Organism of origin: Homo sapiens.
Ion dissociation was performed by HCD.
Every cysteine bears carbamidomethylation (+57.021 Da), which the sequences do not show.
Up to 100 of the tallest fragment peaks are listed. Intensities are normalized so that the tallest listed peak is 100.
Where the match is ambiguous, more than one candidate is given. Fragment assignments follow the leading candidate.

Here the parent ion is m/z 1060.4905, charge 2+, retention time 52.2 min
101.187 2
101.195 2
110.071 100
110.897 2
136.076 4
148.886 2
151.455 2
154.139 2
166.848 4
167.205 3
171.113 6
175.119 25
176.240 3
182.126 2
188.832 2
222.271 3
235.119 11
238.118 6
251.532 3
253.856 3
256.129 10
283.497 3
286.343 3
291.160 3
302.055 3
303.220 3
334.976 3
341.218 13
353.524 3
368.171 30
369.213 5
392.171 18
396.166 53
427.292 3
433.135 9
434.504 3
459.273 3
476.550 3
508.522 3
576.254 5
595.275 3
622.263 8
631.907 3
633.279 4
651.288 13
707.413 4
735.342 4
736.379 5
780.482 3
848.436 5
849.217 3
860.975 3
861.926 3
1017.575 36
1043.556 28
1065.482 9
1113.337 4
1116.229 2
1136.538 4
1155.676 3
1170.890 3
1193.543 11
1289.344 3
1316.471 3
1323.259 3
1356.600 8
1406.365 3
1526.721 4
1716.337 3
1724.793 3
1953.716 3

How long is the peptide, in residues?
19 residues.

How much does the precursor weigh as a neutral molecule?
Mass (neutral) 2118.966 Da, computed as (m/z − 1.00728) × 2.

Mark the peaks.
- 175.119: y(1) +R
- 392.171: y(3) +GC
- 622.263: y(5) +TE
- 735.342: y(6) +I
- 848.436: y(7) +L
- 1065.482: y(9) +GC
- 1136.538: y(10) +A
- 1193.543: y(11) +G
- 1356.600: y(12) +Y
- 1526.721: y(14) +GI
- 1724.793: y(16) +PT
- 396.166: b(3) +(pyro)-QFH
- 651.288: b(6) +PTG
- 576.254: b(5)-H2O
- 633.279: b(6)-H2O
- 368.171: a(3)
- 171.113: GI internal
- 235.119: HP internal
- 238.118: PTG-H2O internal
- 256.129: PTG internal
- 369.213: PTGI internal
- 110.071: imm. H
- 136.076: imm. Y

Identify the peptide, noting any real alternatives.
(pyro)-QFHPTGIYGAGCLITEGCR
Confidence: 99%
Close rivals: -

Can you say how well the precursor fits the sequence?
Expected m/z 1060.4880; deviation +2.3 ppm.